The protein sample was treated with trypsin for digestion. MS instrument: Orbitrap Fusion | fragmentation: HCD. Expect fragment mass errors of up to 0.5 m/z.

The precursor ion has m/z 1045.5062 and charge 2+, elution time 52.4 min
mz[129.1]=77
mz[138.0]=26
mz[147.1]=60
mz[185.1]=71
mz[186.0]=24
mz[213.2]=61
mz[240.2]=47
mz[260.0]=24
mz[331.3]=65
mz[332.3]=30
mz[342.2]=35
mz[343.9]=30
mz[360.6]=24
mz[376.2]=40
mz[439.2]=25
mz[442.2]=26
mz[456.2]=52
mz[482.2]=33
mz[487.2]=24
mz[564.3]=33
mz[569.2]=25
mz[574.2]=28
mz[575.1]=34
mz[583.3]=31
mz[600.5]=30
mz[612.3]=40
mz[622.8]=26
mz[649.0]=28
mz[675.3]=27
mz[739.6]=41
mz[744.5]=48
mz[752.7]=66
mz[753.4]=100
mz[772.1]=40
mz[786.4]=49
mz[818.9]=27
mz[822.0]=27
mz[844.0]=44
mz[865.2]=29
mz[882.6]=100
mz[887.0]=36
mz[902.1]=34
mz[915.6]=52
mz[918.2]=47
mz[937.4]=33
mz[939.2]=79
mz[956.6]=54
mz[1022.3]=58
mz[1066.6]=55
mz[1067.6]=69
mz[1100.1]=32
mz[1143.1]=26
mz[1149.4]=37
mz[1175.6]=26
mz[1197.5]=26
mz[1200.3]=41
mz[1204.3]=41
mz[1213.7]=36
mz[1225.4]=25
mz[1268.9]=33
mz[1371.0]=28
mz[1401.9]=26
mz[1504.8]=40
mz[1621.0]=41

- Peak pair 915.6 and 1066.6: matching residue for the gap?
  The step is 151.0; cysteine (C) with trioxidation has residue mass 151.0 and matches it.

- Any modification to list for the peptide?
  Yes. Present: trioxidation on C10.

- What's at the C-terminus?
  The residue is lysine (K).

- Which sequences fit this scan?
  #1 IVEDEPNNIC[Trioxidation]EADRIAIK (confidence 0.90)

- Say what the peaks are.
  y1 147.1; y3 331.3; y5 600.5; y7 786.4; y8 915.6; y9 1066.6; y13 1504.8; b2 213.2; b3 342.2; b10 1175.6; y1-H2O 129.1; b4-H2O 439.2; a2 185.1

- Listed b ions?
  b2, b3 and b10.

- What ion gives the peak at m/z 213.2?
  m/z 213.2 is labelled b2, which refers to the first 2 residues (IV), charge 1+.

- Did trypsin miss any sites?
  1 missed, following R14.